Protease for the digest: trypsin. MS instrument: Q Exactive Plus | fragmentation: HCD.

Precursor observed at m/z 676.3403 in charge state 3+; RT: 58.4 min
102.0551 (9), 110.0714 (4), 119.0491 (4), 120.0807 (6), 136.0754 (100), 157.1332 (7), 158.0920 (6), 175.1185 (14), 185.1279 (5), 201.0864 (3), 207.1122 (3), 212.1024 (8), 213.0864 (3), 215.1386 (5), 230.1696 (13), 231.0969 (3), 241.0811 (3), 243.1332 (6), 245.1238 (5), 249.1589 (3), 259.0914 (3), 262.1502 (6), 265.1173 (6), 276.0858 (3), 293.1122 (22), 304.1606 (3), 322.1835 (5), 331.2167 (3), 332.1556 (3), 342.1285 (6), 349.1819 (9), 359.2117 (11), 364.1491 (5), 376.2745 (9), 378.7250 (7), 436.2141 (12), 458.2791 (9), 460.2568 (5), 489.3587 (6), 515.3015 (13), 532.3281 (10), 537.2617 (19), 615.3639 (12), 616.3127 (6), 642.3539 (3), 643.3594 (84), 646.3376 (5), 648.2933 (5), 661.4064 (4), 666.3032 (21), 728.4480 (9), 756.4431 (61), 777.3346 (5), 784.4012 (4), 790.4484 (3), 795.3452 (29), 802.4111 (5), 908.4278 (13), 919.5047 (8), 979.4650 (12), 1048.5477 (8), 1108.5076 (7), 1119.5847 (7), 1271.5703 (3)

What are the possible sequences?
[+229.1629]-EVGQIYEALEETSSSR (99%)

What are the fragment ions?
175.1185 [y1], 262.1502 [y2], 349.1819 [y3], 436.2141 [y4], 537.2617 [y5], 666.3032 [y6], 795.3452 [y7], 908.4278 [y8], 979.4650 [y9], 1108.5076 [y10], 1271.5703 [y11], 359.2117 [b1], 458.2791 [b2], 515.3015 [b3], 643.3594 [b4], 756.4431 [b5], 919.5047 [b6], 1048.5477 [b7], 1119.5847 [b8], 158.0920 [y1-17], 245.1238 [y2-17], 332.1556 [y3-17], 648.2933 [y6-18], 777.3346 [y7-18], 331.2167 [a1], 615.3639 [a4], 728.4480 [a5], 157.1332 [internal AL-28], 185.1279 [internal AL], 201.0864 [internal EA], 213.0864 [internal ET-18], 215.1386 [internal LE-28], 231.0969 [internal ET], 241.0811 [internal EE-18], 243.1332 [internal LE], 259.0914 [internal EE], 265.1173 [internal YE-28], 293.1122 [internal YE], 364.1491 [internal YEA], 102.0551 [E immonium], 136.0754 [Y immonium], 230.1696 [tag ion]

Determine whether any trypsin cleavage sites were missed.
No site was missed.

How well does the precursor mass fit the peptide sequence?
The calculated m/z comes out at 676.3425, for an error of -3.3 ppm.

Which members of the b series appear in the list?
b1, b2, b3, b4, b5, b6, b7 and b8.